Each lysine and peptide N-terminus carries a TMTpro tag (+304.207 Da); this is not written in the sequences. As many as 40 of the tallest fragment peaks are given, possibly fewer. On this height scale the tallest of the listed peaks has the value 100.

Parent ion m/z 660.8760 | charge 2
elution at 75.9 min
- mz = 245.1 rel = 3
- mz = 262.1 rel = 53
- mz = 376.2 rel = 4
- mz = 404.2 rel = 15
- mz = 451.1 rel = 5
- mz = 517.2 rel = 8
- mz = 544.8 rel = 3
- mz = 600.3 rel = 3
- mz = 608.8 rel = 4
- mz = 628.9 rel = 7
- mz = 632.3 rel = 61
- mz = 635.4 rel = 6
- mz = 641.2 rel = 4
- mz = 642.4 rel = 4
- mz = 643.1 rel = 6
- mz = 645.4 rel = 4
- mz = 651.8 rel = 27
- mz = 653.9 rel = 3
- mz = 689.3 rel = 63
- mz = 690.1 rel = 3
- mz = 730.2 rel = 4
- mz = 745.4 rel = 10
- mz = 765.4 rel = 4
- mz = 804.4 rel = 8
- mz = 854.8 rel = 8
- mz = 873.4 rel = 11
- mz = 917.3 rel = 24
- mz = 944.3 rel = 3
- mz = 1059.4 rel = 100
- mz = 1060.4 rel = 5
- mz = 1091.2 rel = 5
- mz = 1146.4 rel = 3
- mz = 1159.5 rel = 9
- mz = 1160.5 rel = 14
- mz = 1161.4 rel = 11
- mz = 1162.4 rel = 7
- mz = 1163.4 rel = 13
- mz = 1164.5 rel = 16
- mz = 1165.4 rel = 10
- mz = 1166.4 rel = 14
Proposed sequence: VLDLQADSR - 0.99
Molecular formula: C50[13C]7H98N14[15N]2O19; Monoisotopic mass: 1319.7370 Da; Precursor error: +0.4 ppm; Share of listed intensity explained: 70%; Bond coverage: 7 of 8; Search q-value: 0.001; Protein: Endoplasmic reticulum transmembrane helix translocase (ATP13A1, Q9HD20); Measured neutral mass: 1319.737 Da; Order not shown by the fragments: A6-D7
Ions assigned: 262.1 (y2 +SR), 689.3 (y6), 804.4 (y7 +D), 917.3 (y8 +L), 404.2 (b1 +V), 517.2 (b2 +L), 632.3 (b3 +D), 745.4 (b4 +L), 873.4 (b5 +Q), 1059.4 (b7 +AD), 1146.4 (b8 +S), 245.1 (y2-NH3), 376.2 (a1), 651.8 (parent-H2O++), 690.1 (y6 isotope), 1060.4 (b7 isotope)

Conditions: The specimen is from Homo sapiens. Conditions of this sample: strain: THP-1; material: cells, anti-FLAG immunoprecipitate; treatment: anti-FLAG pull-down; mixed bait: parental, FLAG-KANSL2, FLAG-KANSL3, FLAG-KAT8. Protein digestion was performed with trypsin. Acquired on Orbitrap Fusion Lumos with CID. Fragments were measured at unit resolution, so match them within 0.5 m/z.